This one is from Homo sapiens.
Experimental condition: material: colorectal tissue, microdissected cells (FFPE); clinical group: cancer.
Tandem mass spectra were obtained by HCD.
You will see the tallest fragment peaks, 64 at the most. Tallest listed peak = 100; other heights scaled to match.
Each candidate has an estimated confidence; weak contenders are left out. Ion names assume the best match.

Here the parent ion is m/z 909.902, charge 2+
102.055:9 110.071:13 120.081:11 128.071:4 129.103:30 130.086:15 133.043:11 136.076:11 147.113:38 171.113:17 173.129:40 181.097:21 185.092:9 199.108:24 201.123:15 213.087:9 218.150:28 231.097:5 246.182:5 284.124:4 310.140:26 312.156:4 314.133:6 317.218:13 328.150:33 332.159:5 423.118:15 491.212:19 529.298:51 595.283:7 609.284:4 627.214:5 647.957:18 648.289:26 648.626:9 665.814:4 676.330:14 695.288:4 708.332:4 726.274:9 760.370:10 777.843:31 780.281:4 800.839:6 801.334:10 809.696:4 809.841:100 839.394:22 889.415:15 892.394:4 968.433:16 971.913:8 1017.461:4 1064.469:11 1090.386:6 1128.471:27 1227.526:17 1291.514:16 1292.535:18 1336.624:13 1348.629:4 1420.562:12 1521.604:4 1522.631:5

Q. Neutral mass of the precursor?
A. 1817.789 Da, found by subtracting 1.00728 from the m/z and multiplying the difference by 2.

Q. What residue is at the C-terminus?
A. K = lysine.

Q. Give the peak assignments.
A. 147.113 is y1, 218.150 is y2, 317.218 is y3, 529.298 is y5, 676.330 is y6, 839.394 is y7, 968.433 is y8, 1128.471 is y9, 1291.514 is y10, 1420.562 is y11, 1521.604 is y12, 809.841 is y13^2+, 201.123 is b2, 129.103 is y1-18, 130.086 is y1-17, 1064.469 is y9-64, 1227.526 is y10-64, 777.843 is y13-64^2+, 800.839 is y13-18^2+, 801.334 is y13-17^2+, 173.129 is a2, 171.113 is int(VA), 181.097 is int(PT-18), 185.092 is int(PD-28), 199.108 is int(PT), 213.087 is int(PD), 231.097 is int(TE), 310.140 is int(PTE-18), 312.156 is int(PDV), 328.150 is int(PTE), 491.212 is int(PTEY), 780.281 is int(PTEYC[+57.0215]E), 102.055 is Imm-E, 133.043 is Imm-C(cam), 136.076 is Imm-Y

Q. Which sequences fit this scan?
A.
#1 SLPTEYC[+57.0215]EYM[+15.9949]PDVAK (prob. 99%)

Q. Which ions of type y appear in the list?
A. y1, y2, y3, y5, y6, y7, y8, y9, y10, y11, y12 and y13.

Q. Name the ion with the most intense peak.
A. The peak at m/z 809.841 is assigned to y13^2+, which represents the last 13 residues (PTEYCEYMPDVAK), charge 2+.

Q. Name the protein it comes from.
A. Density-regulated protein (DENR, O43583), residues 38 to 52.

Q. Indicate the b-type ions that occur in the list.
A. b2.